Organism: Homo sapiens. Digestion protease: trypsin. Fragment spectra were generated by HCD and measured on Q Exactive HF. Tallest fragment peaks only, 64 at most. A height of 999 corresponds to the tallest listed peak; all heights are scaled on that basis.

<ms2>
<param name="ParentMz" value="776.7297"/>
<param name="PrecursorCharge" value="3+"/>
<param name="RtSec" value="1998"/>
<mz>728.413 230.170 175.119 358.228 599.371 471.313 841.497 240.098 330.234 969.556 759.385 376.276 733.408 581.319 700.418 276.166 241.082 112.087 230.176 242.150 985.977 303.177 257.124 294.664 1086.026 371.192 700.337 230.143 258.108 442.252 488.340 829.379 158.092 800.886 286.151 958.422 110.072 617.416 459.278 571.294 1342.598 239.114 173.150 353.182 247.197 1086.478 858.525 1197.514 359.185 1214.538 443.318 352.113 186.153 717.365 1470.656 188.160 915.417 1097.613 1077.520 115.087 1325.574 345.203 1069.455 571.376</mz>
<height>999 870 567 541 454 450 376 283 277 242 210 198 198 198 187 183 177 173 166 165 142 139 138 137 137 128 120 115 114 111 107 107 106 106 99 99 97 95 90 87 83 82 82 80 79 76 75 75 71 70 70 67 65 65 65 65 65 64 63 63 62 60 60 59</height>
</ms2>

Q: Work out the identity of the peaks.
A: 175.119 (y1) | 303.177 (y2) | 459.278 (y3) | 230.143 (y3(2+)) | 294.664 (y4(2+)) | 717.365 (y5) | 359.185 (y5(2+)) | 800.886 (y12(2+)) | 985.977 (y15(2+)) | 358.228 (b1) | 471.313 (b2) | 599.371 (b3) | 728.413 (b4) | 841.497 (b5) | 969.556 (b6) | 1097.613 (b7) | 158.092 (y1-NH3) | 286.151 (y2-NH3) | 442.252 (y3-NH3) | 571.294 (y4-NH3) | 700.337 (y5-NH3) | 829.379 (y6-NH3) | 958.422 (y7-NH3) | 1086.478 (y8-NH3) | 1214.538 (y9-NH3) | 1342.598 (y10-NH3) | 1470.656 (y11-NH3) | 330.234 (a1) | 443.318 (a2) | 571.376 (a3) | 700.418 (a4) | 240.098 (QE-H2O internal) | 242.150 (LQ internal) | 257.124 (QQ internal) | 258.108 (QE internal) | 353.182 (LQE-H2O internal) | 371.192 (LQE internal) | 112.087 (imm(R-NH3)) | 230.170 (intact tag)

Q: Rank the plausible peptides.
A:
  [TMT6plex]-QLQELQQQQEEEERQR (99%)

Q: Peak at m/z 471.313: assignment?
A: The identity of the m/z 471.313 peak is b2: the first 2 residues (QL), charge 1+.

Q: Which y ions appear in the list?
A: y1, y2, y3, y4, y5, y12 and y15.

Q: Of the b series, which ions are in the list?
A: b1, b2, b3, b4, b5, b6 and b7.

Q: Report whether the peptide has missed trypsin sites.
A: Yes: after R14 (1 in all).